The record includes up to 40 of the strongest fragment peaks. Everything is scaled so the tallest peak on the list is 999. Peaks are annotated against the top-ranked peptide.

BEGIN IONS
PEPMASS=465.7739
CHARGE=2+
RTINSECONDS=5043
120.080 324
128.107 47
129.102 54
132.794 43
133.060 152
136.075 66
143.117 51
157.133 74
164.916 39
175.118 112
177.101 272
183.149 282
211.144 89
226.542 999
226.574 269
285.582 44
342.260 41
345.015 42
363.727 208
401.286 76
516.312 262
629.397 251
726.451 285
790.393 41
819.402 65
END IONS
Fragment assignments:
175.118,y1 +R
401.286,y3 +IL
516.312,y4 +D
629.397,y5 +I
726.451,y6 +P
363.727,y6 2+
177.101,a2
183.149,internal PI-CO
211.144,internal PI
120.080,immonium F
Peptide call: GFPIDILR, very high
Modified residues: none | Calculated monoisotopic mass: 929.5335 Da | Mass error: -0.2 ppm | Cleavages seen: 5 of 7 | Source protein: Alanine--tRNA ligase (alaS, A0AAE5XBR6) | Protein positions: 394-401 | Order not fixed by the main ion series: G1-F2

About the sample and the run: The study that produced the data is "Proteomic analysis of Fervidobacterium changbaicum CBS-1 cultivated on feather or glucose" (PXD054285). Species of origin: Fervidobacterium changbaicum. Sample details: strain: CBS-1; genome: CP026721. Proteins were subjected to digestion with trypsin. For these measurements the instrument was Orbitrap Exploris 480.